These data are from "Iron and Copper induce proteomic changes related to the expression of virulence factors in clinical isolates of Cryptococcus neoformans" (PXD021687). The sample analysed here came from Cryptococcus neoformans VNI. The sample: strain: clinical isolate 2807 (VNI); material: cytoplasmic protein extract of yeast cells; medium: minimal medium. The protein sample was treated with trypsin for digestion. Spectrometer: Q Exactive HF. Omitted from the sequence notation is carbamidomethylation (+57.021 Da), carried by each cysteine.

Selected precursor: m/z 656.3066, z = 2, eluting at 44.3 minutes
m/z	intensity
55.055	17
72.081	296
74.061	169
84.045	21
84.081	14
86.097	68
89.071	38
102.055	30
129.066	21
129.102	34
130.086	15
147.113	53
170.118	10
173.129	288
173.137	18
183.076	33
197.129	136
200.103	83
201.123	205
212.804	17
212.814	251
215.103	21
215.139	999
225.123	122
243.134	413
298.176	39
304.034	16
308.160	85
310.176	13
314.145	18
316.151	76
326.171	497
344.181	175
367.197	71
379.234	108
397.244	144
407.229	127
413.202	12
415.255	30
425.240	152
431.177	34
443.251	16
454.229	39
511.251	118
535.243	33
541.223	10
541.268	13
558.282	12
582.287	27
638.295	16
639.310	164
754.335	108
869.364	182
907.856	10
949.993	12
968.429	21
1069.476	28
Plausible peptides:
1. EITVDDGAGSGYK | high
Theoretical neutral mass: 1310.5990 Da
Intensity explained: 79%
Cleavages seen: 11 of 12
Matched peaks: 147.11: y_1, 310.18: y_2, 367.20: y_3, 454.23: y_4, 511.25: y_5, 582.29: y_6, 639.31: y_7, 754.34: y_8, 869.36: y_9, 968.43: y_10, 1069.48: y_11, 535.24: y_11++, 243.13: b_2, 344.18: b_3, 443.25: b_4, 129.10: y_1-H2O, 130.09: y_1-NH3, 225.12: b_2-H2O, 326.17: b_3-H2O, 425.24: b_4-H2O, 102.06: a_1, 215.14: a_2, 415.26: a_4, 129.07: internal GA, 173.13: internal TV-CO, 201.12: internal TV, 215.10: internal VD, 316.15: internal TVD, 431.18: internal TVDD, 72.08: imm V, 74.06: imm T, 84.05: imm E-H2O, 84.08: imm K-NH3, 86.10: imm L/I